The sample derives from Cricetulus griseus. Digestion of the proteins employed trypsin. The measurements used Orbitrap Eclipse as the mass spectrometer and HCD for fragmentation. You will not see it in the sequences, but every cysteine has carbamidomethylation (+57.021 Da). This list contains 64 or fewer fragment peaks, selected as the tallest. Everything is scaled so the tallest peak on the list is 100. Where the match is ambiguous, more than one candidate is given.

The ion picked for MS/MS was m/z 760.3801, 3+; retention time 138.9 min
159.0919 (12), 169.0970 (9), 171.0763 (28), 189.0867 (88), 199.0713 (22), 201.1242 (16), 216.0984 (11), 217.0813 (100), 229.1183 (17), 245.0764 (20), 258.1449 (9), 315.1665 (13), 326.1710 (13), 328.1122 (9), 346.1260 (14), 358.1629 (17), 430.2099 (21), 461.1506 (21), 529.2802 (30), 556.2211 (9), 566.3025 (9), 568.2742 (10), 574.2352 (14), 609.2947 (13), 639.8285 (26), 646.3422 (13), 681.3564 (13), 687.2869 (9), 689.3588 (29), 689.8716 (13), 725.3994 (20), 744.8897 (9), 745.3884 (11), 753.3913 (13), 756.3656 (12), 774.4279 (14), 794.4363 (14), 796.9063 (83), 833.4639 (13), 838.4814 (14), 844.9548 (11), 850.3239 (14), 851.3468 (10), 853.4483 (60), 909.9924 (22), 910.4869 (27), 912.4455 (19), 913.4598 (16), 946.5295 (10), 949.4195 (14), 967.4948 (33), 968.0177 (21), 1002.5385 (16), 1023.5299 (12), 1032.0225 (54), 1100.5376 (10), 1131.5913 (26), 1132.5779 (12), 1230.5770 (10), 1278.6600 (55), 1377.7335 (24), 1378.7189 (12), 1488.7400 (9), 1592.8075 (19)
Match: SEEDLLSQVFEDIKQELEK (0.99)
Modified residues: none
Monoisotopic mass: 2278.1216 Da
Precursor error: -1.4 ppm
Intensity explained: 70%
Bond coverage: 12 of 18
Stretches of unproven order: S1-E2, D12-I13, Q15-K19
Ions assigned: 189.0867: a2, 199.0713: b2-H2O, 201.1242: internal-LS, 216.0984: internal-SQ, 217.0813: b2, 229.1183: internal-DL, 245.0764: internal-ED, 258.1449: y2-H2O, 315.1665: y5-NH3 2+, 328.1122: b3-H2O, 346.1260: b3, 461.1506: b4, 556.2211: b5-H2O, 566.3025: y9 2+, 574.2352: b5, 639.8285: y10 2+, 646.3422: y5, 689.3588: y11 2+, 744.8897: y12-NH3 2+, 745.3884: y12-NH3 2+ M+1, 753.3913: y12 2+, 774.4279: y6, 796.9063: y13 2+, 844.9548: y14-NH3 2+, 853.4483: y14 2+, 909.9924: y15 2+, 910.4869: y15 2+ M+1, 967.4948: y16 2+, 1002.5385: y8, 1023.5299: y17-NH3 2+, 1032.0225: y17 2+, 1131.5913: y9, 1278.6600: y10, 1377.7335: y11, 1488.7400: y12-NH3, 1592.8075: y13